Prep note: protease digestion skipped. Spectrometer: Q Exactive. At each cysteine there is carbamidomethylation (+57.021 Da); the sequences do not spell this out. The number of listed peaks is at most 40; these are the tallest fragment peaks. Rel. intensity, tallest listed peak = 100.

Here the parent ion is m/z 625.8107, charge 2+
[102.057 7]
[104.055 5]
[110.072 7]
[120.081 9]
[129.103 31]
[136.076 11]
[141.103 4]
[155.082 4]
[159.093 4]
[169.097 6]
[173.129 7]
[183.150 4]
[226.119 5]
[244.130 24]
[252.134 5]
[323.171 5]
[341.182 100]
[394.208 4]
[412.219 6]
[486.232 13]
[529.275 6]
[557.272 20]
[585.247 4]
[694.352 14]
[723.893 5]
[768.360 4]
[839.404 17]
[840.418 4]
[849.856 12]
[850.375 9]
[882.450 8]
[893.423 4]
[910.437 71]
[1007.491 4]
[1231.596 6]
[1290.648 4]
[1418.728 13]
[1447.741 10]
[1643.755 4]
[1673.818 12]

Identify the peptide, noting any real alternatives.
APPGAYPGQAPPGA
Estimated probability: 99%
Competing matches: n/a

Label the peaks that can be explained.
y4: 341.182
b10: 910.437
y3: 244.130
b6: 557.272
b9: 839.404
y8: 694.352
int(PPGAY): 486.232
imm(Y): 136.076
a10: 882.450
a6: 529.275
b2: 169.097
y5: 412.219
int(PPG): 252.134
y3-H2O: 226.119
b4: 323.171
b11: 1007.491
a2: 141.103
b10-NH3: 893.423
b5: 394.208
int(PG): 155.082

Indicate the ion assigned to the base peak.
The peak at m/z 341.182 comes from y4, that is, the last 4 residues (PPGA), charge 1+.

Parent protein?
Galectin-3 (Lgals3, P16110), residues 48 to 61.

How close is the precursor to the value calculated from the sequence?
theoretical_mz=625.8118; error=-1.8 ppm.

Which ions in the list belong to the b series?
b2, b4, b5, b6, b9, b10 and b11.